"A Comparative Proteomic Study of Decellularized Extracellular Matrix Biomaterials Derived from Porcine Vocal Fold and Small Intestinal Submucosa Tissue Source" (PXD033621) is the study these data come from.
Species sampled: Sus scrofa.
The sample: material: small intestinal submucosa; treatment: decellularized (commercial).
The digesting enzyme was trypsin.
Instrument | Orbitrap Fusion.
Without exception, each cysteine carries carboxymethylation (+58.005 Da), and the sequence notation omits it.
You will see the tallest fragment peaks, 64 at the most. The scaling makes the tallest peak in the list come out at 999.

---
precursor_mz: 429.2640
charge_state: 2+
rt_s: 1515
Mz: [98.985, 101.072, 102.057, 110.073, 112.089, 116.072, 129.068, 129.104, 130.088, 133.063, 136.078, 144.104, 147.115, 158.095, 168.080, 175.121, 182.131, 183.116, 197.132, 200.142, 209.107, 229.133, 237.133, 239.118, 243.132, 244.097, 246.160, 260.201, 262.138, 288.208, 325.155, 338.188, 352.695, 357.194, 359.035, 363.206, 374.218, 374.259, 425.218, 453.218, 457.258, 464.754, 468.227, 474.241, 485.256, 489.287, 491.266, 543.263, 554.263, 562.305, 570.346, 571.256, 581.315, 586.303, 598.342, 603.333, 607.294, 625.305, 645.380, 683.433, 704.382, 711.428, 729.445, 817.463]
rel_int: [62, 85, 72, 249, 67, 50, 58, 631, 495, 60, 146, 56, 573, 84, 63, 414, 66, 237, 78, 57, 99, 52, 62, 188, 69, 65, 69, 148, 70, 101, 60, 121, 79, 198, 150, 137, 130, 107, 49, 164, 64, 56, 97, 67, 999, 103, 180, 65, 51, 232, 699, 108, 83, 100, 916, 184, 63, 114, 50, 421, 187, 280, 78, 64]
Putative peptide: RAEQLLK
Match confidence: likely
Labelled peaks:
101.07 → imm Q
102.06 → imm E
112.09 → imm R-NH3
129.10 → y1-H2O
130.09 → y1-NH3
147.12 → y1
243.13 → b4²⁺
260.20 → y2
357.19 → b3
457.26 → a4
468.23 → b4-NH3
485.26 → b4
570.35 → a5
581.32 → b5-NH3
598.34 → b5
683.43 → a6
711.43 → b6
Looks chimeric with: THVSEAVAQSTR, charge 3, m/z 429.22; its peaks: y1 175.12, b2 239.12, b3 338.19, y3 363.21, y4 491.27, b5 554.26, y5 562.31, b6 625.31